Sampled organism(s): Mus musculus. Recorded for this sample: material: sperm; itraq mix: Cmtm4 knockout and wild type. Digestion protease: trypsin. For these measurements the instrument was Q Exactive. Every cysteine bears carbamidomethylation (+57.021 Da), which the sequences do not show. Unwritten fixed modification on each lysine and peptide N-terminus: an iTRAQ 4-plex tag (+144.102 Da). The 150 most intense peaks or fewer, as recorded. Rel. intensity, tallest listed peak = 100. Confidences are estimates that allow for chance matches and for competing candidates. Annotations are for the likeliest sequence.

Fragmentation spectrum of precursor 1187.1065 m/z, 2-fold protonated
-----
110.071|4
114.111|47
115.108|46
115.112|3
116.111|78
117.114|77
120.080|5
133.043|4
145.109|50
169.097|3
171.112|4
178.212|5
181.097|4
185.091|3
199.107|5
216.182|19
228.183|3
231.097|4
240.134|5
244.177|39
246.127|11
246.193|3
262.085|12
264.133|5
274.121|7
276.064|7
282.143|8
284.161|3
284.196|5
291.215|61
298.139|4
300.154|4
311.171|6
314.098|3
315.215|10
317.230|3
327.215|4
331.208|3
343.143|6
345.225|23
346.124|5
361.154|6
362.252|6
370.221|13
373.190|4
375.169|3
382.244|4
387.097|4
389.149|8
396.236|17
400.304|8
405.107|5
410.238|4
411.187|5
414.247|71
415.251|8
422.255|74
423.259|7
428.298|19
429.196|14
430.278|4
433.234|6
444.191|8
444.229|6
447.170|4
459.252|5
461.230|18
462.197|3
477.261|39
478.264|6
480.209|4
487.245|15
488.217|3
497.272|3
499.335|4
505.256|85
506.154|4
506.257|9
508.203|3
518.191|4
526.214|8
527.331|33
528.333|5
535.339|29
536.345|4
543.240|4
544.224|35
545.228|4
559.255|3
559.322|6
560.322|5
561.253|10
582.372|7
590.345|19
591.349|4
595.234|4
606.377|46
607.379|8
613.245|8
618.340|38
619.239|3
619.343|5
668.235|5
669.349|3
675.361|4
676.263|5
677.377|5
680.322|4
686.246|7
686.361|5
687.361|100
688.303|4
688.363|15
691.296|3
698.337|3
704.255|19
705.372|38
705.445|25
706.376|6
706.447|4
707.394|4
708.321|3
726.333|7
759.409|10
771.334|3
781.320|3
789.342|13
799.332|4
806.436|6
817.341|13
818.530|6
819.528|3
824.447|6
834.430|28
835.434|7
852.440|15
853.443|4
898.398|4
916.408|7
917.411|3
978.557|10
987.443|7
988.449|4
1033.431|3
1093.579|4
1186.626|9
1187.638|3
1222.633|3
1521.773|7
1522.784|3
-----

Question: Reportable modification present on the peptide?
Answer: No.

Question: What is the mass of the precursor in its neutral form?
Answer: 2372.198 Da, obtained as 2 × (m/z − 1.00728).

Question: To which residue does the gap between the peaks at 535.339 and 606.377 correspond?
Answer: The distance between the peaks is 71.038, which fits the residue mass of alanine (A), 71.037.

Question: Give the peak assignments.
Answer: 291.215 y1+, 422.255 y2+, 535.339 y3+, 606.377 y4+, 705.445 y5+, 818.530 y6+, 978.557 y7+, 1093.579 y8+, 1222.633 y9+, 1521.773 y12+, 244.177 b1+, 345.225 b2+, 505.256 b3+, 618.340 b4+, 705.372 b5+, 852.440 b6+, 327.215 b2-H2O+, 487.245 b3-H2O+, 687.361 b5-H2O+, 834.430 b6-H2O+, 216.182 a1+, 317.230 a2+, 477.261 a3+, 590.345 a4+, 677.377 a5+, 824.447 a6+, 171.112 internal VA, 181.097 internal PT-H2O, 199.107 internal PT, 231.097 internal TE, 246.127 internal CI-CO, 262.085 internal TC, 274.121 internal CI, 276.064 internal DC, 282.143 internal PTT-H2O, 284.196 internal IVA, 300.154 internal PTT, 343.143 internal CIS-H2O, 346.124 internal TED, 361.154 internal CIS, 373.190 internal CIV, 375.169 internal TCI, 387.097 internal EDC-H2O, 389.149 internal DCI, 405.107 internal EDC, 429.196 internal PTTE, 444.229 internal CIVA, 447.170 internal TTED, 488.217 internal DCIV, 506.154 internal TEDC, 518.191 internal EDCI, 544.224 internal PTTED, 704.255 internal PTTEDC, 120.080 immonium F, 133.043 immonium C(cam), 145.109 tag ion, 114.111 reporter ion, 115.108 reporter ion, 115.112 reporter ion, 116.111 reporter ion, 117.114 reporter ion, 423.259 y2+ iso1, 478.264 a3+ iso1, 506.257 b3+ iso1, 536.345 y3+ iso1, 545.228 internal PTTED iso1, 591.349 a4+ iso1, 607.379 y4+ iso1, 619.343 b4+ iso1, 688.363 b5-H2O+ iso1, 706.376 b5+ iso1, 706.447 y5+ iso1, 819.528 y6+ iso1, 835.434 b6-H2O+ iso1, 853.443 b6+ iso1, 1522.784 y12+ iso1

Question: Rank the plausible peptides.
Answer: VTCISFPTTEDCIVAIMK 0.99

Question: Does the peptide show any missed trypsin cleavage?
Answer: None.

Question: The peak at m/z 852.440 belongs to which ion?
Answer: The peak at m/z 852.440 comes from b6+, that is, the first 6 residues (VTCISF), charge 1+.

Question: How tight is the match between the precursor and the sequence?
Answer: m/z (calc) = 1187.1090; error = -2.1 ppm.

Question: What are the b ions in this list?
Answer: b1, b2, b3, b4, b5 and b6.